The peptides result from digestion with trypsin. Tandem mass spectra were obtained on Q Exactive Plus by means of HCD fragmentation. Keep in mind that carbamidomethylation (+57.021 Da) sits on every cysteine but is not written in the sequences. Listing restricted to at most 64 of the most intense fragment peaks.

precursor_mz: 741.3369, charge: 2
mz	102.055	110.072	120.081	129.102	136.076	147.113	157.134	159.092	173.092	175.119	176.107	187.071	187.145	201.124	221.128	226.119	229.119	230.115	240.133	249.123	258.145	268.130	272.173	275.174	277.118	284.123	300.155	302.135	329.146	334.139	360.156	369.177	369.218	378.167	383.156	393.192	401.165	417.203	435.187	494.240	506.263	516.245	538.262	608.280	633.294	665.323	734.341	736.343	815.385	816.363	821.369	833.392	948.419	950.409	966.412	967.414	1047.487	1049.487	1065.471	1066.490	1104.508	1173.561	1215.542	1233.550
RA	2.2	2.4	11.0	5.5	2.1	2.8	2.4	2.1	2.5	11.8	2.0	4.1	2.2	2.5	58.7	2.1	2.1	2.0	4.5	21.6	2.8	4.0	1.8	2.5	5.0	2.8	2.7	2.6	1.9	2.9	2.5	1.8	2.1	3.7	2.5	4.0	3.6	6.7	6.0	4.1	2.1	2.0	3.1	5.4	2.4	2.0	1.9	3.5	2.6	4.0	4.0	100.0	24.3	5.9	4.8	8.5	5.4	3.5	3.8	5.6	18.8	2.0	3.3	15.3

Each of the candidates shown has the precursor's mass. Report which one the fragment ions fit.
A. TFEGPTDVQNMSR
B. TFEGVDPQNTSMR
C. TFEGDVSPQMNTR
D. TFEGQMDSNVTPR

Choice B, TFEGVDPQNTSMR. Looking at matched b and y ions, we get 9 for A, 14 for B, 9 for C and 8 for D.

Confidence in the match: 99%
Peak labels:
102.055  imm E
120.081  imm F
175.119  y1
187.071  internal EG
221.128  a2
226.119  internal PQ
249.123  b2
277.118  internal FE
334.139  internal FEG
360.156  b3-18
369.177  internal GVDP
378.167  b3
393.192  y3
401.165  internal EGVD
417.203  y7(2+)
435.187  b4
494.240  y4
516.245  b5-18
608.280  y5
736.343  y6
815.385  y7-18
816.363  y7-17
833.392  y7
948.419  y8
1047.487  y9
1104.508  y10
1215.542  y11-18
1233.550  y11